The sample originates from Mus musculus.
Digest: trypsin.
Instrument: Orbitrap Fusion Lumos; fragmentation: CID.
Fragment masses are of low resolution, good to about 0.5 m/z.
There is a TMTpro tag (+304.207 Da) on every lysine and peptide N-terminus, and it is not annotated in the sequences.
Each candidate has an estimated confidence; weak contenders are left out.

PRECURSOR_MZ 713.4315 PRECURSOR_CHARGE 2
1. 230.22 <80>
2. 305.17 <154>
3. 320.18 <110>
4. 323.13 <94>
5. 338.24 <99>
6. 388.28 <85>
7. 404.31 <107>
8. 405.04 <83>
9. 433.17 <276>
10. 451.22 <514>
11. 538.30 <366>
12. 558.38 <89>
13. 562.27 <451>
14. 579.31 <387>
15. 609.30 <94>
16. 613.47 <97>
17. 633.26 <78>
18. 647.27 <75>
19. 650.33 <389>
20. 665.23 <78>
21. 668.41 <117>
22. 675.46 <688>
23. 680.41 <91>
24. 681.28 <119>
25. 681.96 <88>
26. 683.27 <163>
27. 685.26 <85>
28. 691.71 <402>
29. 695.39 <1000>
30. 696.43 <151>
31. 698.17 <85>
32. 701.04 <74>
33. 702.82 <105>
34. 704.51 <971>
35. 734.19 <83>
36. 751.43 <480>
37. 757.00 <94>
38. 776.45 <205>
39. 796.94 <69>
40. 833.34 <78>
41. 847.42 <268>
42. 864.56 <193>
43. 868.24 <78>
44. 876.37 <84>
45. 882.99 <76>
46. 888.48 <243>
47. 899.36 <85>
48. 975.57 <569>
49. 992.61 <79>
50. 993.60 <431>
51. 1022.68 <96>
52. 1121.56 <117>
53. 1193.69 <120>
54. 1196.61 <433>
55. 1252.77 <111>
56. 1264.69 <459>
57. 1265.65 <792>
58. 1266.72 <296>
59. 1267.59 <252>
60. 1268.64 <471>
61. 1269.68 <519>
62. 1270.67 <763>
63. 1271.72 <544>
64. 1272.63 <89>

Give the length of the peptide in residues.
The peptide is 7 residues long.

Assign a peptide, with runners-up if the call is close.
#1 QEITAQK [99%]

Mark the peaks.
704.51 (p-H2O++) | 675.46 (b3) | 975.57 (b6) | 451.22 (y1) | 751.43 (y4) | 562.27 (b2) | 993.60 (y6) | 650.33 (y3) | 579.31 (y2) | 433.17 (b1) | 847.42 (b5) | 776.45 (b4) | 864.56 (y5) | 633.26 (y3-NH3) | 647.27 (a3)

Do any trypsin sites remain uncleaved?
There are none.

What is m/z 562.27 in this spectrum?
Peak at m/z 562.27, assigned b2: the first 2 residues (QE), charge 1+.

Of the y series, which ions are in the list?
y1, y2, y3, y4, y5 and y6.